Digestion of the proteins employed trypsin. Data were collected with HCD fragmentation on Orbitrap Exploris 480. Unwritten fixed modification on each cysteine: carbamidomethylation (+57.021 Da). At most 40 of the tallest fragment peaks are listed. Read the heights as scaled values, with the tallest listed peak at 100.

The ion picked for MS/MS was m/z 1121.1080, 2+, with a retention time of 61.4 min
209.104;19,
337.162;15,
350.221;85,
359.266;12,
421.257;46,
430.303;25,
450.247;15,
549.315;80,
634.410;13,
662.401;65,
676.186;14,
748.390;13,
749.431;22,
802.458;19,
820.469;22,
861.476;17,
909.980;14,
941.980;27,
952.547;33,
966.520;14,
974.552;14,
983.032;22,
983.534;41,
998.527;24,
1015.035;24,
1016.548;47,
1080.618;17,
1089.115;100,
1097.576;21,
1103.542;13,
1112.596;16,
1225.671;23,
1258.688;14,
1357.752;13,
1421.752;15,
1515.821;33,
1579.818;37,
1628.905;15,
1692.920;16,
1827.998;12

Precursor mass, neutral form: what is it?
(m/z − 1.00728) × 2 = 2240.201 Da.

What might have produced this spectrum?
VLHAQISAYNKPNEM[+15.9949]VALVK [almost certain, 99%]

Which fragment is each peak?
[(209.104, "internal-HA"), (337.162, "internal-HAQ"), (350.221, "b3"), (359.266, "y3"), (421.257, "b4"), (430.303, "y4"), (450.247, "internal-LHAQ"), (549.315, "b5"), (634.410, "a6"), (662.401, "b6"), (749.431, "b7"), (802.458, "b8-H2O"), (820.469, "b8"), (941.980, "b17++"), (952.547, "y9-CH4SO"), (983.032, "y18-CH4SO++"), (983.534, "b9"), (998.527, "b18++"), (1015.035, "y18++"), (1016.548, "y9"), (1089.115, "parent-CH4SO++"), (1097.576, "b10"), (1112.596, "parent-NH3++"), (1225.671, "b11"), (1258.688, "y11"), (1357.752, "y12-CH4SO"), (1421.752, "y12"), (1515.821, "y14-CH4SO"), (1579.818, "y14"), (1628.905, "y15-CH4SO"), (1827.998, "y17-CH4SO")]

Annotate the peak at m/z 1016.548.
The peak at m/z 1016.548 is assigned to y9, which represents the last 9 residues (PNEMVALVK), charge 1+.

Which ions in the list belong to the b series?
b3, b4, b5, b6, b7, b8, b9, b10, b11, b17 and b18.

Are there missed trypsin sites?
Zero.

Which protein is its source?
Apolipophorins (A0A8R2AHC4), residues 1055 to 1074 (other genes whose proteins hold it: 2).